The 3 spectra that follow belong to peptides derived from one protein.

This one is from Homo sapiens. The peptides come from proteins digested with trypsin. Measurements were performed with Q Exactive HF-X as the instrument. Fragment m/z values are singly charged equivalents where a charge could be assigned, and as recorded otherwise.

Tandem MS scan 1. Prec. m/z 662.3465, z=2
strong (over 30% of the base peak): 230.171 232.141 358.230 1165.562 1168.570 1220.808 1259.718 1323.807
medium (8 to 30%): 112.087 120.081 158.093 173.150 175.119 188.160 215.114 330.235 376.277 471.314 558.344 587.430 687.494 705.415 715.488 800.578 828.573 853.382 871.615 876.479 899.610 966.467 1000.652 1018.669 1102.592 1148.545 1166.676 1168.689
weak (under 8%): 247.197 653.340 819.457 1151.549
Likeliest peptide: [+229.1629]-QISFNGSEGR, 99%
Fragment annotation:
112.087	immonium R-NH3
120.081	immonium F
158.093	y1-NH3
175.119	y1
215.114	y2-NH3
230.171	intact tag
232.141	y2
330.235	a1
358.230	b1
471.314	b2
558.344	b3
653.340	p-H2O^2+
705.415	b4
819.457	b5
853.382	y8
876.479	b6
966.467	y9

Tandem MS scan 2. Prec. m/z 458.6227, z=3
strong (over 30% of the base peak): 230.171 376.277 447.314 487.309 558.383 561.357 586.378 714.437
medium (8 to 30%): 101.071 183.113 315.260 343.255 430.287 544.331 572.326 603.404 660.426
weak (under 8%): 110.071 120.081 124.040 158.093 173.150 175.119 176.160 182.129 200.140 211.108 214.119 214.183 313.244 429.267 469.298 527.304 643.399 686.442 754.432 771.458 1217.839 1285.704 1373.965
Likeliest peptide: [+229.1629]-ISGVQVNAK[+229.1629], 99%
Fragment annotation:
101.071	immonium Q
214.119	internal VN
230.171	intact tag
315.260	a1
343.255	b1
376.277	y1
430.287	b2
447.314	y2
469.298	b3-H2O
487.309	b3
544.331	y3-NH3
558.383	a4
561.357	y3
586.378	b4
643.399	y4-NH3
660.426	y4
686.442	a5
714.437	b5
771.458	y5-NH3

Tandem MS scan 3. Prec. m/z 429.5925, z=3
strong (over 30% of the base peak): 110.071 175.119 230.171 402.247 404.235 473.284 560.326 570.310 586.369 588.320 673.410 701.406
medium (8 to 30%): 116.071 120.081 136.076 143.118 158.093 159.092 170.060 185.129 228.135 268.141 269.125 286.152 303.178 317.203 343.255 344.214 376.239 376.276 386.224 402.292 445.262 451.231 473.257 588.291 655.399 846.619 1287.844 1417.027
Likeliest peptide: [+229.1629]-SSPSILAVQR, 99%
Fragment annotation:
158.093	y1-NH3
175.119	y1
185.129	internal LA
228.135	internal VQ
230.171	intact tag
286.152	y2-NH3
303.178	y2
317.203	b1
376.239	a2
386.224	b2-H2O
402.247	y3
404.235	b2
473.284	y4
560.326	a4
570.310	b4-H2O
586.369	y5
588.320	b4
673.410	a5
701.406	b5

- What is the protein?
  Chromodomain-helicase-DNA-binding protein 1 (CHD1, O14646).